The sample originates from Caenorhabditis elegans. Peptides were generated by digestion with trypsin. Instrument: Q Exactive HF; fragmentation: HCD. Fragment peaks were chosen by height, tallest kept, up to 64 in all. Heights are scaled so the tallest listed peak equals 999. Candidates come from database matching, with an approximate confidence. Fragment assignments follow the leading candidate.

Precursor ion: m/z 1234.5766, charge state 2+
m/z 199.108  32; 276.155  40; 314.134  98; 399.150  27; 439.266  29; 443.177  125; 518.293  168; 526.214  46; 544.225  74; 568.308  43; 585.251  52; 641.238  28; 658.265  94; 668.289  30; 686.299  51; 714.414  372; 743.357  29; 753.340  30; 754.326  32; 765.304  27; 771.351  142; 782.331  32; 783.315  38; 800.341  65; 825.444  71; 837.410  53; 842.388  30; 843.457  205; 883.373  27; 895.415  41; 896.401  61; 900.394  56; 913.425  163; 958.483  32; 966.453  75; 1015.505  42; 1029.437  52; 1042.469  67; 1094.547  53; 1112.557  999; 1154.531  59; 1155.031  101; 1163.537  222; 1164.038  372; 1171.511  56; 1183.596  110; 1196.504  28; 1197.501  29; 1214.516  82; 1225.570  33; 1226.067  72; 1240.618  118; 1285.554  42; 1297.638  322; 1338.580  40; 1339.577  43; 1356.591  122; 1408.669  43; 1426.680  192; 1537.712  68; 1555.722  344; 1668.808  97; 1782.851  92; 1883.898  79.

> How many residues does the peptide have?
It has 23 residues.

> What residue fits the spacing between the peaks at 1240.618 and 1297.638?
The distance between the peaks is 57.020, which fits the residue mass of glycine (G), 57.021.

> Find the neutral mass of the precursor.
The neutral mass is 2467.139 Da, from (m/z − 1.00728) × 2.

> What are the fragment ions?
* 199.11 = PT internal
* 276.16 = y2
* 314.13 = PTD internal
* 399.15 = PGDE internal
* 439.27 = PVK[GG] internal
* 443.18 = PTDE internal
* 518.29 = y3
* 544.23 = PTDET internal
* 568.31 = EPVK[GG] internal
* 585.25 = b6
* 658.27 = PTDETN internal
* 668.29 = b7-18
* 686.30 = b7
* 714.41 = y5
* 782.33 = b8-18
* 783.32 = b8-17
* 800.34 = b8
* 825.44 = y6-18
* 843.46 = y6
* 895.42 = b9-18
* 896.40 = b9-17
* 913.43 = b9
* 958.48 = y7
* 1015.51 = y8
* 1042.47 = b10
* 1094.55 = y9-18
* 1112.56 = y9
* 1154.53 = y21-18^2+
* 1155.03 = y21-17^2+
* 1163.54 = y21^2+
* 1164.04 = y21^2+ isotope
* 1171.51 = b11
* 1183.60 = y10
* 1225.57 = p-18^2+
* 1226.07 = p-17^2+
* 1240.62 = y11
* 1285.55 = b13
* 1297.64 = y12
* 1338.58 = b14-18
* 1339.58 = b14-18 isotope
* 1356.59 = b14
* 1408.67 = y13-18
* 1426.68 = y13
* 1537.71 = y14-18
* 1555.72 = y14
* 1668.81 = y15
* 1782.85 = y16
* 1883.90 = y17

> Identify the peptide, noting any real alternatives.
AAPTDETNIEEGGAPGDEPVK[GG]EK 0.99

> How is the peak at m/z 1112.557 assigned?
The ion y9 gives the peak at m/z 1112.557; it corresponds to the last 9 residues (PGDEPVKEK), charge 1+.

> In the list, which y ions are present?
y2, y3, y5, y6, y7, y8, y9, y10, y11, y12, y13, y14, y15, y16, y17 and y21.

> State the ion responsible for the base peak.
For m/z 1112.557, the assignment is y9: the last 9 residues (PGDEPVKEK), charge 1+.

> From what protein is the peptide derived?
Caveolin-1 (cav-1, Q94051), residues 52 to 74.